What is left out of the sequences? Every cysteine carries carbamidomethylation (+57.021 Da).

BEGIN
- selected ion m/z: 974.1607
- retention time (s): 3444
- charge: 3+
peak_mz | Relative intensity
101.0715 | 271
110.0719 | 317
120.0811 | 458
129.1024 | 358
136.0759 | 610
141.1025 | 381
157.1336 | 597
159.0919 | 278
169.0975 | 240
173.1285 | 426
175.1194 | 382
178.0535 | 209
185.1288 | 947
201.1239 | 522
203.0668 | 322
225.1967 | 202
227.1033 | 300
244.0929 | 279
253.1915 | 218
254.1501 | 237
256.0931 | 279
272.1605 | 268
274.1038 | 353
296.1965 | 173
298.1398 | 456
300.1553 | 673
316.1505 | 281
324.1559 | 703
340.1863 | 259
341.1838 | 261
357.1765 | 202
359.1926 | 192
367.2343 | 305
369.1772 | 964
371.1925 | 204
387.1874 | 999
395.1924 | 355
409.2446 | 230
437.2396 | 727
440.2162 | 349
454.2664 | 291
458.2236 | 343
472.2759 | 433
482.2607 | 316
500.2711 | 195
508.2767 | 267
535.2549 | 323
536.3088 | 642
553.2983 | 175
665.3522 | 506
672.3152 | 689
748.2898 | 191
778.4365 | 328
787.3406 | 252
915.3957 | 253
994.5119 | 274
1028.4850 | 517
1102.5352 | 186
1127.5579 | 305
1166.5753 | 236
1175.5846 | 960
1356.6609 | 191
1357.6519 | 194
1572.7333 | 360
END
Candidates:
* LADSIAPPEIVEITDQTVLQDHCLDK 70%
* LADSIAPPEIVELTDQTVLQDHCLDK 30%
The sequence fits with Ile and with Leu.
Precursor neutral mass: 2919.460 Da
Interpreted peaks, assuming the first: 535.25: y4 | 672.32: y5 | 787.34: y6 | 915.40: y7 | 1028.49: y8 | 1127.56: y9 | 1356.66: y11 | 1572.73: y13 | 1175.58: y20 2+ | 185.13: b2 | 300.16: b3 | 387.19: b4 | 500.27: b5 | 129.10: y1-H2O | 1166.58: y20-H2O 2+ | 369.18: b4-H2O | 482.26: b5-H2O | 553.30: b6-H2O | 157.13: a2 | 272.16: a3 | 359.19: a4 | 472.28: a5 | 256.09: internal ADS-H2O | 274.10: internal ADS | 298.14: internal DSI-H2O | 316.15: internal DSI | 324.16: internal PPE | 340.19: internal PEI | 357.18: internal LQD | 395.19: internal APPE | 437.24: internal PPEI | 458.22: internal ITDQ | 536.31: internal PPEIV | 665.35: internal PPEIVE | 101.07: Imm-Q | 110.07: Imm-H

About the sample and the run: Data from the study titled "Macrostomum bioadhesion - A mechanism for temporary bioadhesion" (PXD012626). Material from Macrostomum lignano was analysed. Recorded for this sample: strain: DV1; material: tail tissue; extract: deglycosylated. Digestion enzyme: trypsin. Measured on Q Exactive (HCD).